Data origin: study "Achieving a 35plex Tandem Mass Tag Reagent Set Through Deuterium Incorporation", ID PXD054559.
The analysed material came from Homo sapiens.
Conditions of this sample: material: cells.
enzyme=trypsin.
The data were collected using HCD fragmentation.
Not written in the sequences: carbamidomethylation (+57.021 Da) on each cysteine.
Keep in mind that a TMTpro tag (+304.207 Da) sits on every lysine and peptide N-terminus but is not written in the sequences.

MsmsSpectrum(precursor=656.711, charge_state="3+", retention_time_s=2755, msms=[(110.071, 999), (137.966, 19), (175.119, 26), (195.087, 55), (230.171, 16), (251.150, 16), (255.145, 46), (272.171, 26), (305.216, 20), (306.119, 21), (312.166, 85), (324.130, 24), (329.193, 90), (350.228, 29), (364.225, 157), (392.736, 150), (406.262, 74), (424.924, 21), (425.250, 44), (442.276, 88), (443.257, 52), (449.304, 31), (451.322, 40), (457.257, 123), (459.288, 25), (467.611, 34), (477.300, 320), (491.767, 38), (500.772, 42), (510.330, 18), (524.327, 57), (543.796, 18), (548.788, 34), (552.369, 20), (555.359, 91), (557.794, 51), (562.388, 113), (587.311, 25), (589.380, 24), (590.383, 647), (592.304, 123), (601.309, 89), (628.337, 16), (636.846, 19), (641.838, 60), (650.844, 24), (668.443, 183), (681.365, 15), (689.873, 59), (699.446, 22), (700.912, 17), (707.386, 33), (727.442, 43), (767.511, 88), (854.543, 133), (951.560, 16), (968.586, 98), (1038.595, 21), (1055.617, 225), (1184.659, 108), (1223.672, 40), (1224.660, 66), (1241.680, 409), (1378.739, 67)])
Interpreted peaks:
110.07,imm H
590.38,b3
1241.68,y12
477.30,b2
1055.62,y10
668.44,y6
364.23,b4^2
392.74,b5^2
854.54,y8
592.30,b9-H2O^2
457.26,b6^2
562.39,a3
1184.66,y11
968.59,y9
555.36,y5
329.19,y3
601.31,b9^2
442.28,y4
767.51,y7
312.17,y3-NH3
406.26,b1
1378.74,y13
1224.66,y12-NH3
641.84,b10-H2O^2
689.87,y13^2
195.09,internal HG
557.79,b8^2
255.15,y2-NH3
425.25,y4-NH3
727.44,b4
500.77,b7^2
1223.67,y12-H2O
491.77,b7-H2O^2
548.79,b8-H2O^2
707.39,b11^2
449.30,a2
272.17,y2
175.12,y1
459.29,b2-H2O
650.84,b10^2
324.13,internal HGE
699.45,a4
306.12,internal HGE-H2O
1038.60,y10-NH3
305.22,whole tag
951.56,y9-NH3
251.15,internal LH
681.37,y13-NH3^2
Plausible peptides:
1) TALHGESNSVLIIGPR (prob. 0.99)
Modified residues: only the fixed ones
Molecular formula: C80[13C]7H147N23[15N]2O26
Explained intensity: 93%
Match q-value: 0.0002
Measured neutral mass: 1967.111 Da
Residues whose order the peaks leave open: none